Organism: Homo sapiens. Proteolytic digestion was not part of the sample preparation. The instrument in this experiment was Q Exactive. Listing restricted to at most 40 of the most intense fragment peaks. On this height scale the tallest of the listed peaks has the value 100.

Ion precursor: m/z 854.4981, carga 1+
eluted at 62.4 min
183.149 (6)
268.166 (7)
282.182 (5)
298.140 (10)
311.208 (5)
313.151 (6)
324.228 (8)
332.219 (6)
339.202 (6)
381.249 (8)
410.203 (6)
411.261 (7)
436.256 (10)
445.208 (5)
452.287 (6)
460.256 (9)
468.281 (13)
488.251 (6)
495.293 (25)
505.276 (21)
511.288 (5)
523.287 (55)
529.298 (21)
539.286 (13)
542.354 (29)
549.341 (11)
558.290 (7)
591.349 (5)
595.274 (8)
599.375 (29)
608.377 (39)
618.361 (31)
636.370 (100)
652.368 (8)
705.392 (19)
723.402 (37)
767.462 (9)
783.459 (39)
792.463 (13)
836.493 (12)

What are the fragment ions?
internal GPI at 268.166, b4 at 313.151, internal PIL at 324.228, y3 at 332.219, internal AGPI at 339.202, internal GPIL at 381.249, b5 at 410.203, internal PILS at 411.261, internal PAGPI at 436.256, a6 at 495.293, b6-H2O at 505.276, b6 at 523.287, y5 at 542.354, internal PAGPIL at 549.341, y6 at 599.375, a7 at 608.377, b7-H2O at 618.361, b7 at 636.370, b8-H2O at 705.392, b8 at 723.402, y8 at 767.462, precursor-H2O at 836.493

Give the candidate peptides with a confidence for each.
SPAGPILSI - 99%